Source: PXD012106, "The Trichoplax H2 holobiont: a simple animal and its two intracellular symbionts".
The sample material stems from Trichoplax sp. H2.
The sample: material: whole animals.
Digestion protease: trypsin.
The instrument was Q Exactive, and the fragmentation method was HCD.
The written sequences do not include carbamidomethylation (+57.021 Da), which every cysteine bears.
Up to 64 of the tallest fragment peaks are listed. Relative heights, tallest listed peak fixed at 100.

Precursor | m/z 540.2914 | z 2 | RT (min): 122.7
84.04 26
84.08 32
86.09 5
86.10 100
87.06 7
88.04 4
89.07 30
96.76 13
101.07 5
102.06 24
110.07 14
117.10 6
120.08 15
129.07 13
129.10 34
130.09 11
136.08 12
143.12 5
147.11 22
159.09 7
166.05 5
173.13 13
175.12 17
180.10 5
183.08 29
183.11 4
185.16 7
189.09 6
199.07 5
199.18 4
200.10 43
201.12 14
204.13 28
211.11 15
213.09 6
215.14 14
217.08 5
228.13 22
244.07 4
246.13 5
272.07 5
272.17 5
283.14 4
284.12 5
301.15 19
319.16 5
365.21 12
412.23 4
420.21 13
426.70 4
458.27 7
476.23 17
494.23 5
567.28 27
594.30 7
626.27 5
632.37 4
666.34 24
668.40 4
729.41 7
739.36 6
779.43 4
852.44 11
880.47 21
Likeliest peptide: AQTLVFTDGK, probability 99%
Error: +2.2 ppm | Matched intensity: 58% | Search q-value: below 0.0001
Assignments: 84.04 -> imm(Q-NH3) | 84.08 -> imm(K-NH3) | 86.10 -> imm(L/I) | 88.04 -> imm(D) | 101.07 -> imm(Q) | 120.08 -> imm(F) | 129.10 -> y1-H2O | 130.09 -> y1-NH3 | 147.11 -> y1 | 183.08 -> b2-NH3 | 189.09 -> int. TD-CO | 199.07 -> int. TD-H2O | 200.10 -> b2 | 204.13 -> y2 | 215.14 -> int. TL | 217.08 -> int. TD | 283.14 -> b3-H2O | 284.12 -> b3-NH3 | 301.15 -> b3 | 319.16 -> y3 | 420.21 -> y4 | 567.28 -> y5 | 666.34 -> y6 | 779.43 -> y7 | 880.47 -> y8